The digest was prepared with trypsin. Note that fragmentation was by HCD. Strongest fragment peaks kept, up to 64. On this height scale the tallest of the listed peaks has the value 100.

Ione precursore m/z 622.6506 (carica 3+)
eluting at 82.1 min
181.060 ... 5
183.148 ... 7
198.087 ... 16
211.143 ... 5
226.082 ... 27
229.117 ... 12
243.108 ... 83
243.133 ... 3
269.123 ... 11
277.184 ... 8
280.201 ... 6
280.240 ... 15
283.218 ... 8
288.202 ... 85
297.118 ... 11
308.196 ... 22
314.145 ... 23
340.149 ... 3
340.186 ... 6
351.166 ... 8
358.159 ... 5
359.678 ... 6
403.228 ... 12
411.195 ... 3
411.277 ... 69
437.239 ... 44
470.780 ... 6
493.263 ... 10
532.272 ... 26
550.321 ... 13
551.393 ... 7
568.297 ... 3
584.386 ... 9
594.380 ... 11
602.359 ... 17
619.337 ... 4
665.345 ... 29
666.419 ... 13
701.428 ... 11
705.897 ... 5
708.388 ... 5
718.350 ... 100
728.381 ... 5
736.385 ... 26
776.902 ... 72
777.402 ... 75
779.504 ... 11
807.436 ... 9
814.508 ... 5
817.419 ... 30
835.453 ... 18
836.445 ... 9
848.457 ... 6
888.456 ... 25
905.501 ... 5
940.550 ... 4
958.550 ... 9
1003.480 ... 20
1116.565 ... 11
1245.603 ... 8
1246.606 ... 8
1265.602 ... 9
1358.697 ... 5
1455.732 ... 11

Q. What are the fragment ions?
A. y_2 288.202, y_3 403.228, y_4 532.272, y_5 718.350, y_5++ 359.678, y_6 817.419, y_7 888.456, y_8 1003.480, y_9 1116.565, y_10 1245.603, y_11 1358.697, y_12 1455.732, y_12++ 728.381, y_13++ 776.902, b_2 243.108, b_3 314.145, b_4 411.195, y_5-NH3++ 351.166, b_2-NH3 226.082, b_3-NH3 297.118, int PI-CO 183.148, int PI 211.143, int LD 229.117, int IE 243.133, int PPI 308.196, int ELD-H2O 340.149, int PIE 340.186, int ELD 358.159, int PPIE 437.239, int PPIEL 550.321, int PIELD 568.297, int PPIELD 665.345, y_13++ M+1 777.402, y_10 M+1 1246.606

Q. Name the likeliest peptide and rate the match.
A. [+43.0058]-QAAPPIELDAVWEDIR
Confidence in the match: 0.99

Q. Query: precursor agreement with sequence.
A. The expected m/z is 622.6513, making the error -1.0 ppm.

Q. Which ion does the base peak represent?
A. The ion y_5 gives the peak at m/z 718.350; it corresponds to the last 5 residues (WEDIR), charge 1+.

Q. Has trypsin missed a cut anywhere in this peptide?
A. Zero.